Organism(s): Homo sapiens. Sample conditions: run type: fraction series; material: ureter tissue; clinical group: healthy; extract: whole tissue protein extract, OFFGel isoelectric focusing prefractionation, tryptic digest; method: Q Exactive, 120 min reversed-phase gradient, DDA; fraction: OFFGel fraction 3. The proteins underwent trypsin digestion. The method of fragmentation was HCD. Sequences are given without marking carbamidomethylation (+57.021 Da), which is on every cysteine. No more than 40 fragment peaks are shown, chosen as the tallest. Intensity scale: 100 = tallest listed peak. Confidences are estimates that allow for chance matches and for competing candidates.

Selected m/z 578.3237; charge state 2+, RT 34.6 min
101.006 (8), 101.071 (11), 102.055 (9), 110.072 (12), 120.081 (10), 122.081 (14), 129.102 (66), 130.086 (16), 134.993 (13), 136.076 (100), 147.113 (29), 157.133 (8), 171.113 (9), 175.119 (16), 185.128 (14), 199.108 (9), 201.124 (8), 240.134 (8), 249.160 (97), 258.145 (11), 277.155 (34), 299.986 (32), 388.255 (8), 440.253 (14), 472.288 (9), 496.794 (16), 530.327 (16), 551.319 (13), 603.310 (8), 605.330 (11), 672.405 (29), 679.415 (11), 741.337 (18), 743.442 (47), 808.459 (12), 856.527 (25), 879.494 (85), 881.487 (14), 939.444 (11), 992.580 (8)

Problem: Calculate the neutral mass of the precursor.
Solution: (m/z − 1.00728) × 2 = 1154.633 Da.

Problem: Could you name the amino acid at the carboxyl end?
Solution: Lysine (K)

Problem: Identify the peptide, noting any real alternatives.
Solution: YLAEKYLQK
P(correct): 99%

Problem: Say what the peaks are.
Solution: Imm-Q at 101.071; Imm-E at 102.055; y1-H2O+ at 129.102; y1-NH3+ at 130.086; Imm-Y at 136.076; y1+ at 147.113; LA-CO internal at 157.133; LA internal at 185.128; a2+ at 249.160; y2-NH3+ at 258.145; b2+ at 277.155; y3+ at 388.255; y7++ at 440.253; y8++ at 496.794; y4+ at 551.319; b5+ at 605.330; y5+ at 679.415; y6+ at 808.459; y7+ at 879.494; y8+ at 992.580

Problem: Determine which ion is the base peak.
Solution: That's Imm-Y at m/z 136.076, in other words the immonium ion of tyrosine.

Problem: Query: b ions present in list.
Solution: b2 and b5.

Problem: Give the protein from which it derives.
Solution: Ras-related protein Rab-23 (RAB23, Q9ULC3), residues 164 to 172.